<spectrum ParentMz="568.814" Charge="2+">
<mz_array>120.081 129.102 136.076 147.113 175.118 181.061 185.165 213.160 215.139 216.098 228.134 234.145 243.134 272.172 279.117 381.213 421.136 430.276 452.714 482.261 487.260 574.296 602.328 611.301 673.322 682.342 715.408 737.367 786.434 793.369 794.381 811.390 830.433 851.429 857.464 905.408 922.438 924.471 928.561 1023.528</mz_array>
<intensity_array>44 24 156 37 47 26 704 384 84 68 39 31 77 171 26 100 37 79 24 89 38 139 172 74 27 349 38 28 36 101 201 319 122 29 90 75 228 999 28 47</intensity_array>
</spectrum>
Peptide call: LVLEAETFSK
Confidence in the match: high, 99%
Theoretical neutral mass: 1135.6125 Da | From protein: Fanconi anemia group I protein homolog (LOC113492095, A0A7E5VA98) | Organism: Trichoplusia ni | Precursor neutral mass: 1135.613 Da
Annotation: [(120.08, "F immonium"), (129.10, "y1-H2O"), (147.11, "y1"), (185.17, "a2"), (213.16, "b2"), (215.14, "int(LE-CO)"), (234.15, "y2"), (243.13, "int(LE)"), (381.21, "y3"), (482.26, "y4"), (611.30, "y5"), (682.34, "y6"), (793.37, "y7-H2O"), (811.39, "y7"), (924.47, "y8"), (1023.53, "y9")]

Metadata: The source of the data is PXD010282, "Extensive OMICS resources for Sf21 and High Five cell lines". The study covers Spodoptera frugiperda and Trichoplusia ni. enzyme=trypsin. Fragment peaks have been charge-reduced to 1+ wherever their charge could be determined.